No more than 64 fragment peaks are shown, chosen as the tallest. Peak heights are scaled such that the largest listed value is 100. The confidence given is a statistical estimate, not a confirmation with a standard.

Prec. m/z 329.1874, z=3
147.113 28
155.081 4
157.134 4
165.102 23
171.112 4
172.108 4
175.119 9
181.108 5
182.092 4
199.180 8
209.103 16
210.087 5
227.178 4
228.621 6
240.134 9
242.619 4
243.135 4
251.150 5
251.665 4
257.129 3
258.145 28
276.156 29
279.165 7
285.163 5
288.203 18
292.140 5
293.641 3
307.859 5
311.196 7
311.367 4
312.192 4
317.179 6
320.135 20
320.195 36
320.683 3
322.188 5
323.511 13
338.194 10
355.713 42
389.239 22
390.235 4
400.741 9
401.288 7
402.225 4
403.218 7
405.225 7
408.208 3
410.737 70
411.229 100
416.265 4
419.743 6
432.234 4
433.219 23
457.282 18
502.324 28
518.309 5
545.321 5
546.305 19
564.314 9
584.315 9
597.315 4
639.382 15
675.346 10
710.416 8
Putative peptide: FQAHLIEK (confidence 99%)
Calculated mass: 984.5393 Da
Error: +1.1 ppm
Explained intensity: 59%
Source protein: Uncharacterized protein (TGME49_220520, S8F5N7)
Protein positions: 1957-1964
Precursor neutral mass: 984.540 Da
Annotated peaks: 147.113 y1+, 181.108 int. AH-CO, 209.103 int. AH, 242.619 b4++, 243.135 int. IE, 251.150 int. HL, 251.665 y4++, 258.145 y2-H2O+, 276.156 y2+, 320.195 y5++, 322.188 int. AHL, 323.511 parent-NH3+++, 355.713 y6++, 389.239 y3+, 410.737 y7-H2O++, 411.229 y7-NH3++, 419.743 y7++, 502.324 y4+, 597.315 b5+, 639.382 y5+, 710.416 y6+

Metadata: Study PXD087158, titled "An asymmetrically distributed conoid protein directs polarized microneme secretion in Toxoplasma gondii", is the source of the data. Organism(s): Toxoplasma gondii ME49. Proximity-labelling proteomics in Toxoplasma gondii to map protein neighbourhoods of the inner conoid. CF5-TurboID samples were compared with cytosolic TurboID controls, and N- and C-terminal ICAT TurboID fusions were compared with matching controls, with two to three biological replicates each. Conditions of this sample: extract: streptavidin enrichment of biotinylated proteins, in-gel tryptic digest. Enzymatic digestion was performed using trypsin.